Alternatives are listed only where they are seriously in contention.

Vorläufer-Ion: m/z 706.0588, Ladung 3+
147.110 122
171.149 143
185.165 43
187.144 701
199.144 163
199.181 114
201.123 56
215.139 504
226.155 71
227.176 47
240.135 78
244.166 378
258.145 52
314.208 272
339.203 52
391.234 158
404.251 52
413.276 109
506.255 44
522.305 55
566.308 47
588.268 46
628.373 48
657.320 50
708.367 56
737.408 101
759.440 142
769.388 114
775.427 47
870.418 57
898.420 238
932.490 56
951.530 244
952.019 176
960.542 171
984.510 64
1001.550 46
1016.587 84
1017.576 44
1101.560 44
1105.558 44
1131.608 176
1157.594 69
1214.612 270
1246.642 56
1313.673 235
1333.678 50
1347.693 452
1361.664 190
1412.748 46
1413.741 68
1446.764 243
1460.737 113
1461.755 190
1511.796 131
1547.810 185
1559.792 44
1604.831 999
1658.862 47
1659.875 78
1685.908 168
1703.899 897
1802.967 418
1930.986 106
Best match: TIVVVGTVTDDNRLLEFPK [99%]
Mods: none; Chemical formula: C95H158N24O30; Precursor error: -1.4 ppm; Bonds covered: 12 of 18; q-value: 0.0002; Order not shown by the fragments: T1-I2, N12-E16, P18-K19
Peak labels: 1604.831 is y(14), 1703.899 is y(15), 187.144 is a(2), 215.139 is b(2), 1347.693 is y(11), 1802.967 is y(16), 244.166 is y(2), 314.208 is b(3), 951.530 is y(17)++, 1446.764 is y(12), 1547.810 is y(13), 1131.608 is y(9), 199.144 is int(VV), 391.234 is y(3), 171.149 is int(VV-CO), 199.181 is int(LL-CO), 413.276 is b(4), 1016.587 is y(8), 240.135 is int(VGT-H2O), 226.155 is y(2)-H2O, 1246.642 is y(10), 201.123 is int(TV), 258.145 is int(VGT), 566.308 is y(9)++, 227.176 is int(LL)

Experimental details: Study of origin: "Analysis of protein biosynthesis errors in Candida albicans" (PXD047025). Origin (species): Candida albicans. Recorded for this sample: strain: T0; genotype: wild type; material: cells; medium: YPD; time: exponential phase (OD 1.0-1.5). Digest: trypsin. For these measurements the instrument was Q Exactive.